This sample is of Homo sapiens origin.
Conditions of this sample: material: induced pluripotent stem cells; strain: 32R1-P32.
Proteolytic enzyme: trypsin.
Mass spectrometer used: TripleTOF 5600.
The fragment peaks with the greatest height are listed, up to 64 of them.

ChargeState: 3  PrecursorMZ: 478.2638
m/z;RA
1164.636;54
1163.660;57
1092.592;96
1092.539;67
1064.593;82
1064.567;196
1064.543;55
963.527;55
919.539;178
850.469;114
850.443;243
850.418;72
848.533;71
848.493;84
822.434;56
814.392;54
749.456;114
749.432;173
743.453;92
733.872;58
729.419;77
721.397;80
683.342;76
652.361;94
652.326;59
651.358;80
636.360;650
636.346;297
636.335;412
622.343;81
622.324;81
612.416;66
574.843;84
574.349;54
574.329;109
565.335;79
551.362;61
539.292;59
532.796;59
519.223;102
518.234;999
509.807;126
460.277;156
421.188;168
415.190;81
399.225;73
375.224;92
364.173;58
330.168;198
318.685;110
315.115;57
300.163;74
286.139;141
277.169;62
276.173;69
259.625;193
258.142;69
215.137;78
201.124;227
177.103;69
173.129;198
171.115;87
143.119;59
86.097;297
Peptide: DGLEVAVLPHNIR
ID confidence: very likely
Alternatives: none
PTMs: none
Elemental formula: C63H105N19O19
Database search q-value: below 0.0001
Source protein: Protein RRP5 homolog (PDCD11, Q14690)
Residues: 649-661
Organism: Homo sapiens
What each peak is: {"636.360": "y5", "318.685": "y5²⁺", "749.432": "y6", "375.224": "y6²⁺", "919.539": "y8", "460.277": "y8²⁺", "509.807": "y9²⁺", "574.329": "y10²⁺", "286.139": "b3", "415.190": "b4", "565.335": "y10-H2O²⁺", "258.142": "a3", "399.225": "internal-GLEV", "86.097": "imm L/I"}